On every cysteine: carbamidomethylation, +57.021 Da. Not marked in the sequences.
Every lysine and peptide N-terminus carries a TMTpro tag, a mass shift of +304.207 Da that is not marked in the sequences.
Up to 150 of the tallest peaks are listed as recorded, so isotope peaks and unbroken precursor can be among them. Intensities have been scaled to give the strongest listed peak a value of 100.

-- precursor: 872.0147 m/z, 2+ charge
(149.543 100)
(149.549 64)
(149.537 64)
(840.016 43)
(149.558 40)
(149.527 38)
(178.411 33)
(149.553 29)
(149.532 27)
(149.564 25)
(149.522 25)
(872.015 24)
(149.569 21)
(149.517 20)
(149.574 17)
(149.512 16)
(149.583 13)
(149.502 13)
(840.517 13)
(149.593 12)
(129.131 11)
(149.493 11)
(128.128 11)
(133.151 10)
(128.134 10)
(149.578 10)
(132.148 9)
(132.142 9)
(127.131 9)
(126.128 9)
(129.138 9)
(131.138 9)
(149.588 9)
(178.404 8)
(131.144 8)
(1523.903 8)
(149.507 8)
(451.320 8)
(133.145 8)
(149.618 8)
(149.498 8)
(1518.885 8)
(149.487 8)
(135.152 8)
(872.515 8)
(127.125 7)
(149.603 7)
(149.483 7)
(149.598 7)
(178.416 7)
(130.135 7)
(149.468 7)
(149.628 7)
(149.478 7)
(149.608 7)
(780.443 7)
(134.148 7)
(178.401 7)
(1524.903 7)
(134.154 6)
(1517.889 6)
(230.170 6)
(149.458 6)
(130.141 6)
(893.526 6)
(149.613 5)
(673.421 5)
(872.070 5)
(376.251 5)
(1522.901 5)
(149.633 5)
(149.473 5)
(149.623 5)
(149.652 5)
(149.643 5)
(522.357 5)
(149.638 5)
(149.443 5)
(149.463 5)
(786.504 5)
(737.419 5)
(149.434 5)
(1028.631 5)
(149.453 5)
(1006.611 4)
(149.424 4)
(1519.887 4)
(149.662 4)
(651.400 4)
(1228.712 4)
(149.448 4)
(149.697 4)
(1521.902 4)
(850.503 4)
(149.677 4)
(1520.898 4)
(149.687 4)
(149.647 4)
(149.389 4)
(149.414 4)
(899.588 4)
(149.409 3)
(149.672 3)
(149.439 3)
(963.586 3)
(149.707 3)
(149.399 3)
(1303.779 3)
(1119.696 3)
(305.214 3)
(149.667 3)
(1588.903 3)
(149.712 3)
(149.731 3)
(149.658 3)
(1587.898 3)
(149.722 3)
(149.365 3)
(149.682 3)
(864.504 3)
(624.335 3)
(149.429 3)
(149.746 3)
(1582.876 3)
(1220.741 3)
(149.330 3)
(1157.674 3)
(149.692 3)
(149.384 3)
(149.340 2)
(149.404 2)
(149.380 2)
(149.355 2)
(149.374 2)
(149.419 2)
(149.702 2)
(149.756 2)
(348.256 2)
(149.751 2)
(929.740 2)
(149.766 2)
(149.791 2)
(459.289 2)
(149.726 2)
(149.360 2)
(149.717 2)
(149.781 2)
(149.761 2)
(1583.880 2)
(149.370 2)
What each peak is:
- tag reporter, 126.128
- tag reporter, 127.125
- tag reporter, 127.131
- tag reporter, 128.128
- tag reporter, 128.134
- tag reporter, 129.131
- tag reporter, 129.138
- tag reporter, 130.135
- tag reporter, 130.141
- tag reporter, 131.138
- tag reporter, 131.144
- tag reporter, 132.142
- tag reporter, 132.148
- tag reporter, 133.145
- tag reporter, 133.151
- tag reporter, 134.148
- tag reporter, 134.154
- tag reporter, 135.152
- intact tag, 305.214
- a(1), 348.256
- b(1), 376.251
- y(1), 451.320
- b(2)-CH4SO, 459.289
- y(2), 522.357
- b(3), 624.335
- y(3), 651.400
- b(4)-CH4SO, 673.421
- b(4), 737.419
- y(4), 780.443
- b(5)-CH4SO, 786.504
- precursor-CH4SO++, 840.016
- precursor-CH4SO++ M+1, 840.517
- b(5), 850.503
- precursor++, 872.015
- precursor++ M+1, 872.515
- y(5), 893.526
- b(6)-CH4SO, 899.588
- b(6), 963.586
- y(6), 1006.611
- b(7)-CH4SO, 1028.631
- y(7), 1119.696
- b(8)-CH4SO, 1157.674
- y(8), 1220.741
- b(9)-CH4SO, 1228.712
- y(9)-CH4SO, 1303.779
Sequence: AM(ox)TILLEEAK, fairly confident, 90%
Error: +0.2 ppm; Explained intensity: 26%; Bonds covered: 9 of 9; Source protein: Double-stranded RNA-specific adenosine deaminase (ADAR, P55265); Order taken from the database: none

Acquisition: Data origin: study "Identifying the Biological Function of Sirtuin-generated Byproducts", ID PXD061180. Sample: Homo sapiens. The sample: strain: HCT116; material: cell lysate; extract: soluble fraction after 48-58 °C heat gradient; multiplexed treatments: water control, O-acetyl-ADP-ribose, ADP-ribose, nicotinamide, NAD, AMP (1 mM each). Digestion: trypsin. Instrument: Orbitrap Fusion Lumos, HCD.